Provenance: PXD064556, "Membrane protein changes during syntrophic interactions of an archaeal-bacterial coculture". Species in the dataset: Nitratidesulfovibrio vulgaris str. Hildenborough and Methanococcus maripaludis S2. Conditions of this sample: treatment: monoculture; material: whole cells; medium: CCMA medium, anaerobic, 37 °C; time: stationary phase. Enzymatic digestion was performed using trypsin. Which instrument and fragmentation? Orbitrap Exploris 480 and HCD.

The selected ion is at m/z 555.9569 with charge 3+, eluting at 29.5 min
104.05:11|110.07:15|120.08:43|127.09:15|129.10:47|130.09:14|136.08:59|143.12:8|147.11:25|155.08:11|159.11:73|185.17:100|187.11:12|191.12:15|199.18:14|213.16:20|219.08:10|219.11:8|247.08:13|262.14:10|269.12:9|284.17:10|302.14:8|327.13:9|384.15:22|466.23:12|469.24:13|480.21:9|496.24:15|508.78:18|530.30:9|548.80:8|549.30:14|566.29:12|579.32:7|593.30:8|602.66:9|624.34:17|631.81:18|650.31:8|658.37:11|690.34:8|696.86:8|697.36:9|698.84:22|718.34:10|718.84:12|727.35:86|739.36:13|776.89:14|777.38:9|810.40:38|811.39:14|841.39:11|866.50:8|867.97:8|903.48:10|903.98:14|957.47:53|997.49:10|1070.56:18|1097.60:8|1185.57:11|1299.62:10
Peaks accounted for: F immonium = 120.08; internal GP-CO = 127.09; y1-H2O = 129.10; y1-NH3 = 130.09; y1 = 147.11; internal GP = 155.08; a2 = 185.17; b2 = 213.16; y2 = 262.14; internal GPN = 269.12; internal PND = 327.13; internal GPND = 384.15; y12^3+ = 466.23; y4 = 496.24; y10^2+ = 593.30; y5 = 624.34; y11^2+ = 650.31; y12^2+ = 698.84; y13-H2O^2+ = 718.34; y13-NH3^2+ = 718.84; y13^2+ = 727.35; y6 = 739.36; y14^2+ = 776.89; y7 = 810.40; y8 = 957.47; y9 = 1070.56; y10 = 1185.57; y11 = 1299.62
Likeliest peptide: LVGPNDLFADKSFDK - 0.99
Molecular formula: C76H116N18O24
Precursor mass error: +4.7 ppm
Explained intensity: 57%
Cleavages seen: 13 of 14
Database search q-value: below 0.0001
Taxon: Methanococcus maripaludis